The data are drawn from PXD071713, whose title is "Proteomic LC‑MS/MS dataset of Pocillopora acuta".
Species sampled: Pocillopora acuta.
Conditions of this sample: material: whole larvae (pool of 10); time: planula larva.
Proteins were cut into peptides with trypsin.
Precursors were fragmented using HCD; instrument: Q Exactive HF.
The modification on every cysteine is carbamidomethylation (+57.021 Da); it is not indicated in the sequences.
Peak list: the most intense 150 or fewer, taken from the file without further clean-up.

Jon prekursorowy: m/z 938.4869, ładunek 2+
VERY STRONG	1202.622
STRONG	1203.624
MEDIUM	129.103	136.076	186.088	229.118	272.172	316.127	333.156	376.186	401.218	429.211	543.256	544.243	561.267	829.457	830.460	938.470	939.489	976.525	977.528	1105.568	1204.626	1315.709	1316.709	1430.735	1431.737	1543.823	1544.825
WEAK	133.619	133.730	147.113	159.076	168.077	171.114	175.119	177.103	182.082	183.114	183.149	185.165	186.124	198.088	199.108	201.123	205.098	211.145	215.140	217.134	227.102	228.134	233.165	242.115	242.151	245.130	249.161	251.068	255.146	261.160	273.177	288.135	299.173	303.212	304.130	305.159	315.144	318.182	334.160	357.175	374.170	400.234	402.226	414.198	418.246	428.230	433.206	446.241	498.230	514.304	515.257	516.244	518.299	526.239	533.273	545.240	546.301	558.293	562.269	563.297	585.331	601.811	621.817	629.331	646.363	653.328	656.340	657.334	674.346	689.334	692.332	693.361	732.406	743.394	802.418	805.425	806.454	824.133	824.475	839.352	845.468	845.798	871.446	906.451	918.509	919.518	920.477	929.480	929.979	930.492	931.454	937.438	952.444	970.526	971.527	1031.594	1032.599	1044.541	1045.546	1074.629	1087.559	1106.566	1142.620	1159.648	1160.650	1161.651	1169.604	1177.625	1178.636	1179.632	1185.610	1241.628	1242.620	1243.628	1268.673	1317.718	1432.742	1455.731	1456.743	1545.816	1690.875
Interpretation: QGFIDLPEFPFALEPR
Confidence: 99%
PTMs: none; Precursor error: +1.4 ppm; Backbone bonds with an ion: 14 of 15; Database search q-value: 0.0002
Fragment annotation: 168.077 = b2-18, 175.119 = y1, 177.103 = int. GF-28, 183.149 = int. LP-28, 186.088 = b2, 199.108 = int. PE-28, 201.123 = int. ID-28, 205.098 = int. GF, 211.145 = int. LP, 217.134 = int. FP-28, 227.102 = int. PE, 229.118 = int. ID, 233.165 = int. FI-28, 245.130 = int. FP, 255.146 = y2-17, 261.160 = int. FI, 272.172 = y2, 273.177 = y2 M+1, 305.159 = a3, 315.144 = b3-18, 316.127 = b3-17, 318.182 = int. GFI, 333.156 = b3, 334.160 = b3 M+1, 374.170 = int. PEF, 376.186 = int. FID, 401.218 = y3, 418.246 = a4, 428.230 = b4-18, 429.211 = b4-17, 433.206 = int. GFID, 446.241 = b4, 514.304 = y4, 533.273 = a5, 543.256 = b5-18, 544.243 = b5-17, 558.293 = int. PFALE, 561.267 = b5, 562.269 = b5 M+1, 585.331 = y5, 601.811 = y10^2, 656.340 = b6-18, 657.334 = b6-17, 674.346 = b6, 689.334 = int. PEFPFA, 732.406 = y6, 829.457 = y7, 830.460 = y7 M+1, 929.480 = parent-18^2, 929.979 = parent-18^2 M+1, 976.525 = y8, 977.528 = y8 M+1, 1087.559 = y9-18, 1105.568 = y9, 1106.566 = y9 M+1, 1185.610 = y10-17, 1202.622 = y10, 1203.624 = y10 M+1, 1204.626 = y10 M+2, 1315.709 = y11, 1316.709 = y11 M+1, 1317.718 = y11 M+2, 1430.735 = y12, 1431.737 = y12 M+1, 1432.742 = y12 M+2, 1543.823 = y13, 1544.825 = y13 M+1, 1545.816 = y13 M+2, 1690.875 = y14